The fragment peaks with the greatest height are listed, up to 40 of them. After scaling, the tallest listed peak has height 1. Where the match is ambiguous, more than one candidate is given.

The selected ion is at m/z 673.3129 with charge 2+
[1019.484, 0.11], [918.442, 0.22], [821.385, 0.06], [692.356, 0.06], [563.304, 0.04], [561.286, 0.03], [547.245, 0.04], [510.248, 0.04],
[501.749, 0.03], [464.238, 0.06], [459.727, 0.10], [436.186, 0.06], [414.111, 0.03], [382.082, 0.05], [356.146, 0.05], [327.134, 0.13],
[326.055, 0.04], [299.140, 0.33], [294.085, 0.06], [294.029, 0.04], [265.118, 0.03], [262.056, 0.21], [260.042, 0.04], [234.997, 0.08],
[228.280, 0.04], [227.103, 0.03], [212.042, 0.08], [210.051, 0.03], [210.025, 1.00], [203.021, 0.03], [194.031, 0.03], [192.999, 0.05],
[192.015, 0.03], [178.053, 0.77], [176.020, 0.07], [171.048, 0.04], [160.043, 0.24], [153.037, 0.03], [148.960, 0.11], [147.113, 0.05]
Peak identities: y1 at 147.113, a2 at 299.140, b2 at 327.134, int PEE at 356.146, y8^2 at 459.727, y4 at 464.238, y9^2 at 510.248, y5 at 563.304, y6 at 692.356, y7 at 821.385, y8 at 918.442, y9 at 1019.484
Matches:
- YYTPEEVSTEK | 99%
Modified residues: none | Monoisotopic mass: 1344.6085 Da | Precursor mass error: +2.0 ppm | Matched intensity: 28% | Protein match: Proteasome subunit alpha type (LOC112464418, A0A6J1R2Y0) | Protein positions: 177-187 | Precursor neutral mass: 1344.611 Da | Stretches of unproven order: S8-E10

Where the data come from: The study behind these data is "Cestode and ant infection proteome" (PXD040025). Organism of origin: Temnothorax nylanderi. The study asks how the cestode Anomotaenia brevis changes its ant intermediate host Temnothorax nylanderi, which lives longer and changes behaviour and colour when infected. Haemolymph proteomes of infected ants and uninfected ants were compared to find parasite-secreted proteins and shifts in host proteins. Proteolytic enzyme: trypsin. MS/MS on Q Exactive HF, fragmentation by HCD.